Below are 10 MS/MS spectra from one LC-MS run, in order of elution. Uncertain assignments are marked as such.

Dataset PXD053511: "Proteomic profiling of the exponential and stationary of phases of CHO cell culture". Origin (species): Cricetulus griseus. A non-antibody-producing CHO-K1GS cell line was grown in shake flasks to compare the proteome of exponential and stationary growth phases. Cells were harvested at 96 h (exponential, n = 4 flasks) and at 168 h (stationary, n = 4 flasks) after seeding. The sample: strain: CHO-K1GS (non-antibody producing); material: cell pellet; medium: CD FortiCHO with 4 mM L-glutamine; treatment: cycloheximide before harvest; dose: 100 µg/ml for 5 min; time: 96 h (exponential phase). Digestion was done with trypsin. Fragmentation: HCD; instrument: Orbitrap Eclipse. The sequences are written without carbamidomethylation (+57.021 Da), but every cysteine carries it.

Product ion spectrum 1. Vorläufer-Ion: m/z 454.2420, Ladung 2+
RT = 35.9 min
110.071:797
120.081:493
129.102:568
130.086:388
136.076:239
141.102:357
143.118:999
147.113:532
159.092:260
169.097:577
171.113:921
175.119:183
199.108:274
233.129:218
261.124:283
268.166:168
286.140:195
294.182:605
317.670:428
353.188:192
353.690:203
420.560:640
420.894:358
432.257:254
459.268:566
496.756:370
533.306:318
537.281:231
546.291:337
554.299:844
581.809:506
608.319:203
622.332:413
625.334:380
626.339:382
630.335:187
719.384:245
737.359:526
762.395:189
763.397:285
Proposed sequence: unidentified

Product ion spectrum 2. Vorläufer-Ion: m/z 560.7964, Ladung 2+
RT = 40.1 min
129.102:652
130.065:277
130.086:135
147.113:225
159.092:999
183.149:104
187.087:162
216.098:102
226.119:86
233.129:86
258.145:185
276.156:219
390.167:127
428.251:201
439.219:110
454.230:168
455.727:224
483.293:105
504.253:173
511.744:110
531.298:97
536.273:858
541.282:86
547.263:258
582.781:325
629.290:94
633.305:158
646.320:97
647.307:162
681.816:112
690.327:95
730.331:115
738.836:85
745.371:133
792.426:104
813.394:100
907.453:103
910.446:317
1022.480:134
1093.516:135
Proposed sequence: no reliable match
Some peaks fit a peptide that may have been co-isolated: KLGEMWNNTAADDKQPYEK (4+), giving y1 147.113, y2 276.156, b4 428.251, y3 439.219, y4 536.273, b6 745.371, y6 792.426, y7 907.453, y8 1022.480, y9 1093.516

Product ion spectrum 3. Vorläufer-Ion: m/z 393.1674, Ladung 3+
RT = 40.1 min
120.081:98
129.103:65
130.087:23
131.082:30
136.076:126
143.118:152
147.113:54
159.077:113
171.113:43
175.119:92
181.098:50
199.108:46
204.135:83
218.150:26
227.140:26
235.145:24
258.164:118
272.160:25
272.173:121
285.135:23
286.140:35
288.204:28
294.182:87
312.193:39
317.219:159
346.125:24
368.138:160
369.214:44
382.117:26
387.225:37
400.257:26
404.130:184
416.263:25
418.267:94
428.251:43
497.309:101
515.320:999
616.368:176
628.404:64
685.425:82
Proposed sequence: unassigned
Some peaks fit a peptide that may have been co-isolated: TGIPTLGK (2+), giving y1 147.113, b2 159.077, y2 204.135, b3 272.160, y3 317.219, b4 369.214, y4 418.267, y5 515.320, y6 628.404, y7 685.425

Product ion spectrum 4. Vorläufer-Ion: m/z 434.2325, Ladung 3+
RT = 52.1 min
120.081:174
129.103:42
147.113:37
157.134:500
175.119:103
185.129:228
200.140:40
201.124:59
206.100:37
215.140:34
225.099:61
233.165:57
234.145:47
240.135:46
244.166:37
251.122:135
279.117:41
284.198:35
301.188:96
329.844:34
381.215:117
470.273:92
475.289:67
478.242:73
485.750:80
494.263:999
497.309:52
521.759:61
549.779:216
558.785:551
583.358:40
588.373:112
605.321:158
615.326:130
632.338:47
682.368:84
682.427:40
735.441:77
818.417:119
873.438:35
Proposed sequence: ALEHHPQLAER
Estimated confidence: doubtful, 30%
Also possible: something unlisted, leaning, 70%
Peak annotations:
  494.263 y8(2+)
  558.785 y9(2+)
  157.134 a2
  185.129 b2
  549.779 y9-18(2+)
  615.326 y10(2+)
  175.119 y1
  470.273 y4-18
  485.750 y8-17(2+)
  329.844 y8(3+)

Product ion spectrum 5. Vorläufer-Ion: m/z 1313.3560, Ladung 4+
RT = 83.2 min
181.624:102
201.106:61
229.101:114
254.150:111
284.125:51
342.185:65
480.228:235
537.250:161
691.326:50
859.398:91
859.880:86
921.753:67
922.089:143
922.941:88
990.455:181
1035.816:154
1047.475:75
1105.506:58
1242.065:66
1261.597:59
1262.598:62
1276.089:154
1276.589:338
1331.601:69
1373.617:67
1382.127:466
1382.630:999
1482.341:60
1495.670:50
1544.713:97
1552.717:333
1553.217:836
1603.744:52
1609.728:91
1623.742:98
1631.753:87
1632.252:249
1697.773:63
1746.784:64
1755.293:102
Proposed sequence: unknown

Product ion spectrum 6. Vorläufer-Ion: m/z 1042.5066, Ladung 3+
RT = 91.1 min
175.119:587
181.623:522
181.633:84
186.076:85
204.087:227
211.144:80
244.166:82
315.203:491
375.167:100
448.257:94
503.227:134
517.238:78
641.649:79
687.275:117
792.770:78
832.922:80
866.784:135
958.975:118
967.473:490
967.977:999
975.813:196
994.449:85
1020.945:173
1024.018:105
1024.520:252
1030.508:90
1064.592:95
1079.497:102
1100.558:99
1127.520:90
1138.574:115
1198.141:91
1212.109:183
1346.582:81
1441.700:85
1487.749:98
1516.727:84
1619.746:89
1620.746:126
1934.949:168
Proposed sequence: unassigned

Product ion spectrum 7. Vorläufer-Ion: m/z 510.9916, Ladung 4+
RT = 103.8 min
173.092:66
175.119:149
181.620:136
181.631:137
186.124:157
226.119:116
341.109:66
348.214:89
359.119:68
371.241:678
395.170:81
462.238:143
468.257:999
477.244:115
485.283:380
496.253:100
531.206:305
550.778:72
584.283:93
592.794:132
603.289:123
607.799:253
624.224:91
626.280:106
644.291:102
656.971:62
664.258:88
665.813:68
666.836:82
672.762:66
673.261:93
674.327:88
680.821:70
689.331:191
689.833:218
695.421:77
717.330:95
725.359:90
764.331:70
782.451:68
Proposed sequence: not identified

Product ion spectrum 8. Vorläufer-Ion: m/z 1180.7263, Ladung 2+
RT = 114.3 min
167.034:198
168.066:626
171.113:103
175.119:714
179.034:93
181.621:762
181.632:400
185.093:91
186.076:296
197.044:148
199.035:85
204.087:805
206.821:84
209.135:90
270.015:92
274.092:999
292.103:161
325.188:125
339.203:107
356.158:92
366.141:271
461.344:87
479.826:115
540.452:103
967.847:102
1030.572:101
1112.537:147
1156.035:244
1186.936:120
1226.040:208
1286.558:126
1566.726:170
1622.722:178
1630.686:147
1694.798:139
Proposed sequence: none found

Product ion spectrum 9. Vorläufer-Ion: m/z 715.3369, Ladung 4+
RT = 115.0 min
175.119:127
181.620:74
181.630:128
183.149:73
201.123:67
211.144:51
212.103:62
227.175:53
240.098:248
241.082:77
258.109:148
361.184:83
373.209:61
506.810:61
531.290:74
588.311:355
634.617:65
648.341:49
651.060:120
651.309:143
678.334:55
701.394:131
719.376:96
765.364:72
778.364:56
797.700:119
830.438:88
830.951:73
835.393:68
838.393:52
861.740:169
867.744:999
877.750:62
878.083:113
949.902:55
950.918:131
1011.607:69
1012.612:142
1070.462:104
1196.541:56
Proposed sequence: no confident match

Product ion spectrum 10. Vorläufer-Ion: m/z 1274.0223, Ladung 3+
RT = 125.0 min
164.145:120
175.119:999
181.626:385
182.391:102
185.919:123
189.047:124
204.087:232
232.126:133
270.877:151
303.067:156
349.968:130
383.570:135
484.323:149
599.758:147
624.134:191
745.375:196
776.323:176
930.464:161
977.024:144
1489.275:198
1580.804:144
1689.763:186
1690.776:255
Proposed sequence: unassigned